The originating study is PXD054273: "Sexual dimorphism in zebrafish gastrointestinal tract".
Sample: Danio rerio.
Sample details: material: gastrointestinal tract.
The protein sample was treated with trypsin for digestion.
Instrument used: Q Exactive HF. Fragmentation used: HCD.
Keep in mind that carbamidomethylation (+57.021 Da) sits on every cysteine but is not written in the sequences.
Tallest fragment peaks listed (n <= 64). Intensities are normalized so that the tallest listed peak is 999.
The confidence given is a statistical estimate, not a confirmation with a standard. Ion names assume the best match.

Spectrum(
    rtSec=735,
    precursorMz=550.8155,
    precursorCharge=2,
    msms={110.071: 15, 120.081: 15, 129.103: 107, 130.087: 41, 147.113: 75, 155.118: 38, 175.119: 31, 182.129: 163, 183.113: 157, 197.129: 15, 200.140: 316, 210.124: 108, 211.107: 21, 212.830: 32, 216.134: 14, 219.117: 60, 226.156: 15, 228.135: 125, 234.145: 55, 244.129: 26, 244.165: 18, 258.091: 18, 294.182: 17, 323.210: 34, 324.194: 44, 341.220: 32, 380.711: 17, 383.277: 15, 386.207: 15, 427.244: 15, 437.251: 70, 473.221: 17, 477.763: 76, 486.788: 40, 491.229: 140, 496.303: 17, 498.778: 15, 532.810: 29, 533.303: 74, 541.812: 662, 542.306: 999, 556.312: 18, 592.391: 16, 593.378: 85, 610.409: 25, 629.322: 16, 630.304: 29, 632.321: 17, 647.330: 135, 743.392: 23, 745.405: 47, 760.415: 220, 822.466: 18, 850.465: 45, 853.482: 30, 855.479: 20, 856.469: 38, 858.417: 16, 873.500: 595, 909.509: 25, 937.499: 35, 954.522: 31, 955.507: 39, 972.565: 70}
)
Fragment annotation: [(147.11, "y1+ +K"), (234.15, "y2+ +S"), (491.23, "y4+ +PC"), (647.33, "y5+ +R"), (760.42, "y6+ +L"), (380.71, "y6++"), (873.50, "y7+ +L"), (437.25, "y7++"), (972.57, "y8+ +V"), (486.79, "y8++"), (228.14, "b2+ +QV"), (341.22, "b3+ +L"), (610.41, "b5+ +LR"), (954.52, "b8+ +PCS"), (477.76, "b8++"), (129.10, "y1-H2O+"), (130.09, "y1-NH3+"), (216.13, "y2-H2O+"), (473.22, "y4-H2O+"), (629.32, "y5-H2O+"), (630.30, "y5-NH3+"), (743.39, "y6-NH3+"), (856.47, "y7-NH3+"), (210.12, "b2-H2O+"), (211.11, "b2-NH3+"), (323.21, "b3-H2O+"), (324.19, "b3-NH3+"), (592.39, "b5-H2O+"), (593.38, "b5-NH3+"), (850.47, "b7-NH3+"), (937.50, "b8-NH3+"), (200.14, "a2+"), (541.81, "prec-H2O++"), (542.31, "prec-NH3++"), (258.09, "internal PC"), (383.28, "internal LLR")]
Top candidate: QVLLRPCSK (prob. 0.99)
Modified residues: only the fixed ones
Calculated mass: 1099.6172 Da
Matched intensity: 82%
Bonds covered: 7 of 8
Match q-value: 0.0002
Protein match: Small ribosomal subunit protein uS8 (rps15a, Q6Q420)
Organism: Danio rerio
Residues the ladder does not order: P6-C7